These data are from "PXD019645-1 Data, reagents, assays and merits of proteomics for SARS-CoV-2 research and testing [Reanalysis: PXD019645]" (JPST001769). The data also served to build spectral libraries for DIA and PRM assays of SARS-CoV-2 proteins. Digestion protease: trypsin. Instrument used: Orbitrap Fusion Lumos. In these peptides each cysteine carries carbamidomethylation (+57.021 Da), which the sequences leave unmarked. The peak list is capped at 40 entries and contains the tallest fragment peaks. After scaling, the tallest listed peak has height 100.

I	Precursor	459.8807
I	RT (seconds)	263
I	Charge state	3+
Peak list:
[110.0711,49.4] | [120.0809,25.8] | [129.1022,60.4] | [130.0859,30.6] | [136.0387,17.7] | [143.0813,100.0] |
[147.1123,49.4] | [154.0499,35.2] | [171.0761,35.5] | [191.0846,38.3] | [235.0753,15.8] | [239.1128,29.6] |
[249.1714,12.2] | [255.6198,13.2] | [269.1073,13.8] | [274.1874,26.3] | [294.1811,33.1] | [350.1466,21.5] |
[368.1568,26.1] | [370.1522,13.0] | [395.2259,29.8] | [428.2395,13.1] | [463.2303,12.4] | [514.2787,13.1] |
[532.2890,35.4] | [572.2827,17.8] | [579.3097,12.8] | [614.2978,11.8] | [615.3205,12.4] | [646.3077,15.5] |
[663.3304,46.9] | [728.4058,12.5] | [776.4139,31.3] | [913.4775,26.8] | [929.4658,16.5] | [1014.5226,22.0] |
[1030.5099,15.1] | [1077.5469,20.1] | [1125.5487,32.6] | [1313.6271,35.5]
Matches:
1) SM[Oxidation]ETHIMHTFK [confident, 99%]
Bonds covered: 9 of 10
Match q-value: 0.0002
Fragment matches: imm(H) at 110.07, imm(F) at 120.08, y1-18 at 129.10, y1-17 at 130.09, y1 at 147.11, b2-64 at 171.08, b2 at 235.08, TH internal at 239.11, MH internal at 269.11, y2 at 294.18, ETH-18 internal at 350.15, ETH internal at 368.16, MHT internal at 370.15, y3 at 395.23, y4-18 at 514.28, y4 at 532.29, y9(2+) at 572.28, y5-17 at 646.31, y5 at 663.33, y6 at 776.41, y7 at 913.48, y8 at 1014.52, y9-18 at 1125.55